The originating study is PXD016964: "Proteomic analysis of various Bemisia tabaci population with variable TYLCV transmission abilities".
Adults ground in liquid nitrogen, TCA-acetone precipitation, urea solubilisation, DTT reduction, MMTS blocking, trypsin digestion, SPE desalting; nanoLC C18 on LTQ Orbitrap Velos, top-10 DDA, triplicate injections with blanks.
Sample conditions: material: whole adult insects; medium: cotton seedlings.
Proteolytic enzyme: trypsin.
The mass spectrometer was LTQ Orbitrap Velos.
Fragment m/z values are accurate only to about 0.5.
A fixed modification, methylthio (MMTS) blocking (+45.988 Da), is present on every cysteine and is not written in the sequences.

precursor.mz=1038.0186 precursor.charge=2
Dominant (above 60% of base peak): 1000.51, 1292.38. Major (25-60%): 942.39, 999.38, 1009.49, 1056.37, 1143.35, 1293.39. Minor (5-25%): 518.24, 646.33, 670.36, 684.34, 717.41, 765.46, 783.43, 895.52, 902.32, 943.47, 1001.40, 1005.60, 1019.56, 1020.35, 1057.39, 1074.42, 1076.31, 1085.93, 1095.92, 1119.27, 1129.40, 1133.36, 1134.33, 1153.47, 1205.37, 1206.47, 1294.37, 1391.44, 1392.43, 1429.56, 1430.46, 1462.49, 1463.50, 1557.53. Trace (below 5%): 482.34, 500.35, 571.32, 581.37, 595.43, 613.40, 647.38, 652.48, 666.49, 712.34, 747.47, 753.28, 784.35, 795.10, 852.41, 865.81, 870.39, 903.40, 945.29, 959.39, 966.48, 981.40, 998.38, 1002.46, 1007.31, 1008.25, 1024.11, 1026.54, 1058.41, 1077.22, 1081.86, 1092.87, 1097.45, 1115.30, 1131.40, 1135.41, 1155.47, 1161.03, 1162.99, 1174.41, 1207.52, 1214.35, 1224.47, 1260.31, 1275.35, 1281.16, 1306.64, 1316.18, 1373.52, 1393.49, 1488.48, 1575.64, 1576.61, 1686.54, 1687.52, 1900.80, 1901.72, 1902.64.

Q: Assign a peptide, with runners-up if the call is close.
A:
1) LASEVIAVSCGGPQAQETLR (confidence 99%)

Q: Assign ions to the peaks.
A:
mz,ion
518.24,y4
646.33,y5
647.38,y5 isotope
684.34,b7
717.41,y6
783.43,b8
784.35,b8 isotope
852.41,b9-H2O
870.39,b9
902.32,y17++
942.39,y8
943.47,y8 isotope
999.38,y9
1056.37,y10
1057.39,y10 isotope
1076.31,b11
1115.30,b12-H2O
1133.36,b12
1134.33,b12 isotope
1205.37,y11
1206.47,y11 isotope
1275.35,y12-NH3
1292.38,y12
1293.39,y12 isotope
1373.52,y13-H2O
1391.44,y13
1392.43,y13 isotope
1429.56,b15
1430.46,b15 isotope
1462.49,y14
1463.50,y14 isotope
1575.64,y15
1576.61,y15 isotope
1686.54,b17
1687.52,b17 isotope
1900.80,b19
1901.72,b19 isotope

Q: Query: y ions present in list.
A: y4, y5, y6, y8, y9, y10, y11, y12, y13, y14, y15 and y17.

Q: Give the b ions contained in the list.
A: b7, b8, b9, b11, b12, b15, b17 and b19.

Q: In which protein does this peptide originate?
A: Electron transfer flavoprotein subunit beta (BEMITA_LOCUS3692, A0A9P0EYD9), residues 55 to 74.